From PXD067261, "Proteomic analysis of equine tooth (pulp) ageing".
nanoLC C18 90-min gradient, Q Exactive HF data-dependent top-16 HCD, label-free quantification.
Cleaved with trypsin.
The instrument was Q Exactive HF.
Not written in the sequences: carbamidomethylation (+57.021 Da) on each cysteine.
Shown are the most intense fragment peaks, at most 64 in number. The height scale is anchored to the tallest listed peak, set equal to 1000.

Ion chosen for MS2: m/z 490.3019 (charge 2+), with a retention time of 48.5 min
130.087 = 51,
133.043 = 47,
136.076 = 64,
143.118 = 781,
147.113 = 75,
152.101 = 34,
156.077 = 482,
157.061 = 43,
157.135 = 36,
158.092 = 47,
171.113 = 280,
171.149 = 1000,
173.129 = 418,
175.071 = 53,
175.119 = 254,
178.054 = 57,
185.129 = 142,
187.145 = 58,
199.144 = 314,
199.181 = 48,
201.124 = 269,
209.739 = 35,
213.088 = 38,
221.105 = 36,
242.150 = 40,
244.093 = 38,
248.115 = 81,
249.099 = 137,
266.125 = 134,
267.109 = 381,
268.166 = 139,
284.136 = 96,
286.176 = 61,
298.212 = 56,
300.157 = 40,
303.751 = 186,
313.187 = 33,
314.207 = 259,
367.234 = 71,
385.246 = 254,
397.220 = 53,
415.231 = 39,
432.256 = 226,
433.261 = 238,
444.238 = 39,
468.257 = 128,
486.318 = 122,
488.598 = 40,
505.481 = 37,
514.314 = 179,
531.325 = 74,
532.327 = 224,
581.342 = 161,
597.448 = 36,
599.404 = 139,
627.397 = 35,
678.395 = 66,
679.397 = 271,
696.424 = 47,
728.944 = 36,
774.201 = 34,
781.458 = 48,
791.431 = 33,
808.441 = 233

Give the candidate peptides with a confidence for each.
VVSILAIQH
Probability correct: 0.99
Next best: nothing close

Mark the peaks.
156.077 y1 | 284.136 y2 | 397.220 y3 | 468.257 y4 | 581.342 y5 | 781.458 y7 | 199.144 b2 | 286.176 b3 | 266.125 y2-H2O | 267.109 y2-NH3 | 432.256 y8-NH3++ | 268.166 b3-H2O | 171.149 a2 | 298.212 int(ILA) | 313.187 int(AIQ) | 314.207 int(SIL) | 385.246 int(SILA)

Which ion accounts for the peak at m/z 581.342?
For m/z 581.342, the assignment is y5: the last 5 residues (LAIQH), charge 1+.